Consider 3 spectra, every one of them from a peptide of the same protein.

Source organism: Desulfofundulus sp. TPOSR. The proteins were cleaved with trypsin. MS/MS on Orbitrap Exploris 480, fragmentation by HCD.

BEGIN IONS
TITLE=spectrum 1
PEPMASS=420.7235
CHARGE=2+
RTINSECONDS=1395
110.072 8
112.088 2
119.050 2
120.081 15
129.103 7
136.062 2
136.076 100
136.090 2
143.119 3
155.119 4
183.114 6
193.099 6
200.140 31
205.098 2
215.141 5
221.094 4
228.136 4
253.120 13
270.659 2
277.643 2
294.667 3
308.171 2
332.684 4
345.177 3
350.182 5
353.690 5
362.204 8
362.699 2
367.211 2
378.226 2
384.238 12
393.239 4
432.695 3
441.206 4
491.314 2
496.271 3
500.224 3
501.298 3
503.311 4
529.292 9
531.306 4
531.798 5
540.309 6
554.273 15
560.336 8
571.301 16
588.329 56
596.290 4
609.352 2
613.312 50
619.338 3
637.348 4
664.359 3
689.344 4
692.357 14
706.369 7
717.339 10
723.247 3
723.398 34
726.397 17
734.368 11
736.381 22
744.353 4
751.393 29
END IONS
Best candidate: NLRFGYA
Chance of being right: 0.99
Runners-up: none
Annotated peaks: 112.088 imm R-NH3 | 120.081 imm F | 136.076 imm Y | 193.099 int GY-CO | 200.140 a2 | 205.098 int FG | 221.094 int GY | 228.136 b2 | 253.120 y2 | 294.667 b5^2+ | 367.211 b3-NH3 | 384.238 b3 | 503.311 a4 | 531.306 b4 | 560.336 a5 | 571.301 b5-NH3 | 588.329 b5 | 596.290 y5-NH3 | 613.312 y5 | 723.398 a6 | 726.397 y6 | 734.368 b6-NH3 | 751.393 b6

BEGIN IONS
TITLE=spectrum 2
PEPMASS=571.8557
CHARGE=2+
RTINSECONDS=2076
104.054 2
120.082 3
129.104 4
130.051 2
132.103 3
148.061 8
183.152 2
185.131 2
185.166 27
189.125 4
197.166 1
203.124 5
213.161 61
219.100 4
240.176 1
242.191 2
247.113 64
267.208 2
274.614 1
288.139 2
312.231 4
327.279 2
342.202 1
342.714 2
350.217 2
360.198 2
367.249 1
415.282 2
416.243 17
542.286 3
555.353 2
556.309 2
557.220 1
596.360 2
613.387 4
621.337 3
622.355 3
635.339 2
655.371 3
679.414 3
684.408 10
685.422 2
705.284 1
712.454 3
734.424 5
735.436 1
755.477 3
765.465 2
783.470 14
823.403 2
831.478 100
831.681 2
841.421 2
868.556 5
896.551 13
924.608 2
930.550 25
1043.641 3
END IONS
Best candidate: VLVPIRFVAE
Chance of being right: 0.99
Runners-up: none
Annotated peaks: 120.082 imm F | 130.051 y1-H2O | 148.061 y1 | 185.166 a2 | 213.161 b2 | 219.100 y2 | 312.231 b3 | 367.249 int PIR | 416.243 y7^2+ | 613.387 int PIRFV | 621.337 y5 | 734.424 y6 | 831.478 y7 | 924.608 b8 | 930.550 y8 | 1043.641 y9

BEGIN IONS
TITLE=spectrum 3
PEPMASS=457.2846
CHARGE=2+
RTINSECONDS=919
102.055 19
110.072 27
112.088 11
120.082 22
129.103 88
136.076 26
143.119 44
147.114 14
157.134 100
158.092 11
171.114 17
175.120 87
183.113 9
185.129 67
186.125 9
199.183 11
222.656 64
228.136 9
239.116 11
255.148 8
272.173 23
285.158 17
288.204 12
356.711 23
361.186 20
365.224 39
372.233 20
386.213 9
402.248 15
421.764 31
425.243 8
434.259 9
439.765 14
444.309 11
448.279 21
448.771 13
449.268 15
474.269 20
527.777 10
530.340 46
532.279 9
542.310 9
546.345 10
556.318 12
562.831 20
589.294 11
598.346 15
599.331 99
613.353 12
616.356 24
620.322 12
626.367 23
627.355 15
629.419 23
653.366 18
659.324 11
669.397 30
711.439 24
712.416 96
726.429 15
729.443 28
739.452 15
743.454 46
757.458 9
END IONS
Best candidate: GLNVKNLR
Chance of being right: 0.99
Runners-up: none
Annotated peaks: 112.088 imm R-NH3 | 143.119 a2 | 158.092 y1-NH3 | 171.114 b2 | 175.120 y1 | 285.158 b3 | 288.204 y2 | 372.233 y6^2+ | 402.248 y3 | 448.279 parent-H2O^2+ | 448.771 parent-NH3^2+ | 530.340 y4 | 626.367 b6 | 629.419 y5 | 726.429 y6-NH3 | 739.452 b7 | 743.454 y6

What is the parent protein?
Rhodanese-related sulfurtransferase (SAMN02745219_00175, A0A1M6AJZ1, Desulfofundulus thermosubterraneus).

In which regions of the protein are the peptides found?
VLVPIRFVAE (50-59), GLNVKNLR (211-218), NLRFGYA (216-222).

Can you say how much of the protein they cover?
They account for 22 of the protein's 254 residues (9%).